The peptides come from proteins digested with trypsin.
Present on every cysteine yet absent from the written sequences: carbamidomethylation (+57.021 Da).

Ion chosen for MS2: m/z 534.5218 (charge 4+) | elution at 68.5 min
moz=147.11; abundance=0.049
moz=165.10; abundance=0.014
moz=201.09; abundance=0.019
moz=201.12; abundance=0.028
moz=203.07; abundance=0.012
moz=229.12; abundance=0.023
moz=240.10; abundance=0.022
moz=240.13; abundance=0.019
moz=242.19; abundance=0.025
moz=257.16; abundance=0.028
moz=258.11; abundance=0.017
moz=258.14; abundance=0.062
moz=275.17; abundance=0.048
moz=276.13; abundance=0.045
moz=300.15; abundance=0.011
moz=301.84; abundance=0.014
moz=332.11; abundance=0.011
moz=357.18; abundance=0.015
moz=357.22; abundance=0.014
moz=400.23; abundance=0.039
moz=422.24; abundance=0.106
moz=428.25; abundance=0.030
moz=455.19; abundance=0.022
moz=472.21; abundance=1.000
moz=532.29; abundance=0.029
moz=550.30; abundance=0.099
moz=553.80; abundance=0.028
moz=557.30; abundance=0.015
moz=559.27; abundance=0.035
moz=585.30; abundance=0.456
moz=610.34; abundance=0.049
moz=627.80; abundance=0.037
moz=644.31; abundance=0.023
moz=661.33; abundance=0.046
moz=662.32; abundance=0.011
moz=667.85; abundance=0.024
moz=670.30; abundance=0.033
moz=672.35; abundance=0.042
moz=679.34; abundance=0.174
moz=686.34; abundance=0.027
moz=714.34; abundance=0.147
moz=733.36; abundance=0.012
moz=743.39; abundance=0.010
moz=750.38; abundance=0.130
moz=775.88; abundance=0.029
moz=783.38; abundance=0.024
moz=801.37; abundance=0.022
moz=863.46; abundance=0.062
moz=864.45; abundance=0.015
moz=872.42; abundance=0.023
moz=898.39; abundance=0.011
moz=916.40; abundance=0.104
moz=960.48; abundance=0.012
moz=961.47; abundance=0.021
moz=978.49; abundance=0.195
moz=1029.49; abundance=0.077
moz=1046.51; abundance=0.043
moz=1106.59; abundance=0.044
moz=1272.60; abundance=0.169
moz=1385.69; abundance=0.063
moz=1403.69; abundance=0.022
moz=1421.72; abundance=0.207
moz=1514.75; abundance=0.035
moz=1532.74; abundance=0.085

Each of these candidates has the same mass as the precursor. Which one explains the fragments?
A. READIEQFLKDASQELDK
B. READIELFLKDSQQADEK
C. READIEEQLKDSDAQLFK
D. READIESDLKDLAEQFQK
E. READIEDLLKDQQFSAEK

(D)

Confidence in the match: 99%
Ions assigned: 201.09 is internal EA | 201.12 is internal DI-CO | 203.07 is internal SD | 229.12 is internal DI | 242.19 is internal LK | 257.16 is y2-H2O | 258.14 is y2-NH3 | 275.17 is y2 | 276.13 is internal QF | 300.15 is internal ADI | 332.11 is internal ESD | 357.18 is b3 | 422.24 is y3 | 428.25 is internal KDLA | 455.19 is b4-NH3 | 472.21 is b4 | 532.29 is y4-H2O | 550.30 is y4 | 553.80 is y9++ | 557.30 is a5 | 585.30 is b5 | 610.34 is y10++ | 627.80 is b11-H2O++ | 661.33 is y5-H2O | 662.32 is y5-NH3 | 667.85 is y11++ | 679.34 is y5 | 714.34 is b6 | 733.36 is y6-NH3 | 750.38 is y6 | 775.88 is y13++ | 801.37 is b7 | 863.46 is y7 | 898.39 is b8-H2O | 916.40 is b8 | 960.48 is y8-H2O | 961.47 is y8-NH3 | 978.49 is y8 | 1029.49 is b9 | 1106.59 is y9 | 1272.60 is b11 | 1385.69 is b12 | 1421.72 is y12 | 1532.74 is y13-H2O